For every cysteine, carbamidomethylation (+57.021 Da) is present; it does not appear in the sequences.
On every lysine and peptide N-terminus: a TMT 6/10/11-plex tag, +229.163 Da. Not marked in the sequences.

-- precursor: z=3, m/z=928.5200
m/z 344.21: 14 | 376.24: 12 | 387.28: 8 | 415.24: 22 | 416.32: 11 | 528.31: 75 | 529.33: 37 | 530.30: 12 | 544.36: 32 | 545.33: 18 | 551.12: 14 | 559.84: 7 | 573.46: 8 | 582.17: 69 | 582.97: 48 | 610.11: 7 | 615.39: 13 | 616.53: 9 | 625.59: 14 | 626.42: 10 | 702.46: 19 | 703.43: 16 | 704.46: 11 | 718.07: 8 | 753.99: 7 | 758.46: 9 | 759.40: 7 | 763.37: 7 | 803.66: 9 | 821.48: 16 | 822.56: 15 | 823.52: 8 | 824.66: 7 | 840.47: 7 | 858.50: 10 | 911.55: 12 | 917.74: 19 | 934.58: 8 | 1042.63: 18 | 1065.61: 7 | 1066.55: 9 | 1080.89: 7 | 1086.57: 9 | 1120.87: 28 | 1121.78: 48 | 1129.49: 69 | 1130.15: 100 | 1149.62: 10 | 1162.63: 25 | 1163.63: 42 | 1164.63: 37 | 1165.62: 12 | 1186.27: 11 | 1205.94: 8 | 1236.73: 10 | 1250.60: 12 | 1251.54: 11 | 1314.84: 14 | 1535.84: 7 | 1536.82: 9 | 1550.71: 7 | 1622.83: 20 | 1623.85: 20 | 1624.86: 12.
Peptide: NALPPVLTTVNGQSPPEHSAPAK
Est. probability: 99%
Other contenders: none
Elemental formula: C118[13C]8H205N31[15N]2O37
Calculated monoisotopic mass: 2782.5383 Da
Error: -0.1 ppm
Matched intensity: 30%
Backbone bonds with an ion: 12 of 22
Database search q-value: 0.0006
Protein: La-related protein 1 (LARP1, Q6PKG0)
Residues: 130-152
Organism: Homo sapiens
Neutral mass: 2782.538 Da
Labelled peaks: b3+ = 528.31; y9++ = 582.17; y3+ = 544.36; b20++ = 1120.87; y9+ = 1162.63; b2+ = 415.24; y5+ = 702.46; b6+ = 821.48; b1+ = 344.21; y4+ = 615.39; y1+ = 376.24; b7+ = 934.58; a2+ = 387.28; y12++ = 718.07; y8+ = 1065.61

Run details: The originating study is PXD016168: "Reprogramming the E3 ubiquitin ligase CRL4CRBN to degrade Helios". The sample is from Homo sapiens. Digestion protease: trypsin. Mass spectrometer: Orbitrap Fusion Lumos. Fragmentation method: CID. MS2 resolution: low (0.5 m/z tolerance).